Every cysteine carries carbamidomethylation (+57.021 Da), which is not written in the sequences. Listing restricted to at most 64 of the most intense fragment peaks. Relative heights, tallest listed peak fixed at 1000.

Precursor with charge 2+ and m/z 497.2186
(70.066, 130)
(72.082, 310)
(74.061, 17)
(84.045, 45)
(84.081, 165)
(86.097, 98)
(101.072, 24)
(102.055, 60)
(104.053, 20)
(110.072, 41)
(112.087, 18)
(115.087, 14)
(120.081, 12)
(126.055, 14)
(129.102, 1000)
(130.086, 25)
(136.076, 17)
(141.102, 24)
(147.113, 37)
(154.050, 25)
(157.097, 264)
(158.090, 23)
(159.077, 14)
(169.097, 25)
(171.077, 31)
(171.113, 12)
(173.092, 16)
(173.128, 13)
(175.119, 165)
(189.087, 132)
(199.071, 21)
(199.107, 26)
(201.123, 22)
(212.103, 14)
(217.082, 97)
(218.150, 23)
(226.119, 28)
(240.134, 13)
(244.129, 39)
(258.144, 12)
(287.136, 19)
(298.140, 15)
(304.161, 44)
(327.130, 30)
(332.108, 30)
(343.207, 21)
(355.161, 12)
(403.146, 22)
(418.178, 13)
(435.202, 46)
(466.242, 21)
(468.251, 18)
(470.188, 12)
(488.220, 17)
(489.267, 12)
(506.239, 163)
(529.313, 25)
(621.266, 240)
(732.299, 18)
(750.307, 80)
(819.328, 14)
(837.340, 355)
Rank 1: GVSEDAMER, 99%
Mods: none | Molecular formula: C38H64N12O17S | Calculated monoisotopic mass: 992.4233 Da | Matched intensity: 76% | Protein's organism: Myxococcus xanthus
Peak identities: 175.12 y1, 304.16 y2, 435.20 y3, 506.24 y4, 621.27 y5, 750.31 y6, 837.34 y7, 157.10 b2, 244.13 b3, 158.09 y1-NH3, 287.14 y2-NH3, 418.18 y3-NH3, 732.30 y6-H2O, 226.12 b3-H2O, 355.16 b4-H2O, 470.19 b5-H2O, 129.10 a2, 189.09 SE-CO internal, 199.07 SE-H2O internal, 217.08 SE internal, 332.11 SED internal, 403.15 SEDA internal, 72.08 immonium V, 84.05 immonium E-H2O, 102.06 immonium E, 104.05 immonium M, 112.09 immonium R-NH3

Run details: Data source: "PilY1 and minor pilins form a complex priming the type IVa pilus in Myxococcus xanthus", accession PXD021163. The sample is from Myxococcus xanthus DK 1622. The sample: strain: DK1622 derivative. Digest: trypsin. What were the spectra measured on? Q Exactive.